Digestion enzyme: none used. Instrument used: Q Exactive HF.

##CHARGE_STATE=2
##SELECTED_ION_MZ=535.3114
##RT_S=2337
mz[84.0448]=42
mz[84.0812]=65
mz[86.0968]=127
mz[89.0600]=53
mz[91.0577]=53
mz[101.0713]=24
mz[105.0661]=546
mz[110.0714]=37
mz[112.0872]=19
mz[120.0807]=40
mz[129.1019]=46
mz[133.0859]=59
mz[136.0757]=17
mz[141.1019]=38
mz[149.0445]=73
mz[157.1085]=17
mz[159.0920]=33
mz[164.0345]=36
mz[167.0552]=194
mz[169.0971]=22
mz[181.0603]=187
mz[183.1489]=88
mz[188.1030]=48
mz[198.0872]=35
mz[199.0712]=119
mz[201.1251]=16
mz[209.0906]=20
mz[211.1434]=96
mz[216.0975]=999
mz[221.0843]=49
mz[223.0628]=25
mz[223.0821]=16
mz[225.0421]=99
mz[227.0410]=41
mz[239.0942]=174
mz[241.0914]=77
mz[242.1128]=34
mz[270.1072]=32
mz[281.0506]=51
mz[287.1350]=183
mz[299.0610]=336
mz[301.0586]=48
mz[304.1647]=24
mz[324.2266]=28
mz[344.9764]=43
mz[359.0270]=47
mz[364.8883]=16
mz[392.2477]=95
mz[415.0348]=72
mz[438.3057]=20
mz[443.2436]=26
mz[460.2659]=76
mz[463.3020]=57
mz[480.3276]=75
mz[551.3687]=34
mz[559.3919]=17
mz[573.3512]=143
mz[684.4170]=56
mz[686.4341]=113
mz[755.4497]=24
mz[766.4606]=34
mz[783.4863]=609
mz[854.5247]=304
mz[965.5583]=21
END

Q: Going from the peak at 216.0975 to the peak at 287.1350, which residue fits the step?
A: That is a gap of 71.0375, so it matches alanine (A) (residue mass 71.0371).

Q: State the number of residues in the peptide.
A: The peptide has 9 residues.

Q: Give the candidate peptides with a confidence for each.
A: SQAPLLRWV - 99%

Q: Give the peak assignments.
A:
mz,ion
84.0448,imm Q-NH3
86.0968,imm L/I
101.0713,imm Q
112.0872,imm R-NH3
141.1019,internal AP-CO
159.0920,imm W
169.0971,internal AP
183.1489,internal PL-CO
188.1030,a2
198.0872,b2-H2O
199.0712,b2-NH3
211.1434,internal PL
216.0975,b2
270.1072,b3-NH3
287.1350,b3
304.1647,y2
324.2266,internal PLL
392.2477,y6(2+)
443.2436,y3-NH3
460.2659,y3
480.3276,internal PLLR
573.3512,y4
686.4341,y5
766.4606,b7
783.4863,y6
854.5247,y7
965.5583,y8-NH3

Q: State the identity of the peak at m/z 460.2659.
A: The identity of the m/z 460.2659 peak is y3: the last 3 residues (RWV), charge 1+.